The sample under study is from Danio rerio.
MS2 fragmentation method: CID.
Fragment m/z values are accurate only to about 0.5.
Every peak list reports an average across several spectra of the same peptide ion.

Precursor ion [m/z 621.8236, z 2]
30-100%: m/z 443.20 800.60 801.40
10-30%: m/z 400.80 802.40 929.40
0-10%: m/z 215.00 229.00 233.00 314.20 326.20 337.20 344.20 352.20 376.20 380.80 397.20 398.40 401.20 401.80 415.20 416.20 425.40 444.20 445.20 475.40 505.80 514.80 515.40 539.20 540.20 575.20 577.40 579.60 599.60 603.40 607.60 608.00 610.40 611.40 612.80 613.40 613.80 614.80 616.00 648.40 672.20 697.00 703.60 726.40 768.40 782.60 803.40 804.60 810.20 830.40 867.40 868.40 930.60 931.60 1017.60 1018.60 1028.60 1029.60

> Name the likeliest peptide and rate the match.
VDVEPPMVTGAK
Estimated confidence: confident

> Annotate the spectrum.
b2 at 215.00 | b3 at 314.20 | y4 at 376.20 | y8++ at 400.80 | a4 at 415.20 | b4 at 443.20 | b4 isotope at 444.20 | y5 at 475.40 | y10++ at 514.80 | b7 at 768.40 | y8 at 800.60 | y8 isotope at 801.40 | b8 at 867.40 | b8 isotope at 868.40 | y9 at 929.40 | y9 isotope at 930.60 | y10 at 1028.60 | y10 isotope at 1029.60

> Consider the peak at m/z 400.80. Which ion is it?
Ion y8++ is the peak at m/z 400.80: the last 8 residues (PPMVTGAK), charge 2+.

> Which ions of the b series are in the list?
b2, b3, b4, b7 and b8.

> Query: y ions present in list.
y4, y5, y8, y9 and y10.